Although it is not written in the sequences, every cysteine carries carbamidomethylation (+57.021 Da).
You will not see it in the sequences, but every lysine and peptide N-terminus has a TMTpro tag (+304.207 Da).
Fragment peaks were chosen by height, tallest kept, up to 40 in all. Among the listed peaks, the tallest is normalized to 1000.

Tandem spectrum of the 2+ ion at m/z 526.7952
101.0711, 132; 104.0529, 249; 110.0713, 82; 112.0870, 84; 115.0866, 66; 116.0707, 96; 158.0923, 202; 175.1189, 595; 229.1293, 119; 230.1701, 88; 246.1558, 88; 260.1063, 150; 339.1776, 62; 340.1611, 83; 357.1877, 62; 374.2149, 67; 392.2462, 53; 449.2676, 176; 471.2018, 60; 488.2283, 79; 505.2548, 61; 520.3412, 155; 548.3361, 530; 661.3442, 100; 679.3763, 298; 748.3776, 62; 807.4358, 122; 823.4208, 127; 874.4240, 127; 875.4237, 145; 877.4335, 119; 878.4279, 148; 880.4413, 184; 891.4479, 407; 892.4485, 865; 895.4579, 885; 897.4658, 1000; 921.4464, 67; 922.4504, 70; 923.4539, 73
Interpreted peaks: y1+ 175.1189, y2+ 246.1558, y3+ 374.2149, y4+ 505.2548, y6+ 661.3442, b1+ 392.2462, b2+ 449.2676, b3+ 548.3361, b4+ 679.3763, b5+ 807.4358, y1-NH3+ 158.0923, y2-NH3+ 229.1293, y3-NH3+ 357.1877, y4-NH3+ 488.2283, a3+ 520.3412, imm(Q) 101.0711, imm(M) 104.0529, imm(R-NH3) 112.0870
Candidate: SGVMQAR
Probability: 99%
Lower-ranked matches: nothing close
Calculated monoisotopic mass: 1051.5769 Da
Explained intensity: 39%
Bonds covered: 6 of 6
Protein match: Dedicator of cytokinesis protein 11 (Dock11, A2AF47)
Position in protein: 1360-1366

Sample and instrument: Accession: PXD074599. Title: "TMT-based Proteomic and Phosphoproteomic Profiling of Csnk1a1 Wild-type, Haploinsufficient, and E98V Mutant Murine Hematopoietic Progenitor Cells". The sample is from Mus musculus. SDS lysis, PAC/SP3 Lys-C/trypsin digestion, TMTpro 16-plex labelling and pooling, Ti-IMAC phosphoenrichment, high-pH fractionation (46 proteome or 12 phospho fractions), Evosep One 60 SPD, Orbitrap Exploris 480 positive Top10 DDA with HCD. Recorded for this sample: material: hematopoietic progenitor cells; extract: total proteome; mixed genotypes: Csnk1a1 wild type, heterozygous floxed, haploinsufficient, E98V mutant; fraction: 28. The sample was digested using trypsin. Mass spectrometer: Orbitrap Exploris 480. Fragmentation method: HCD.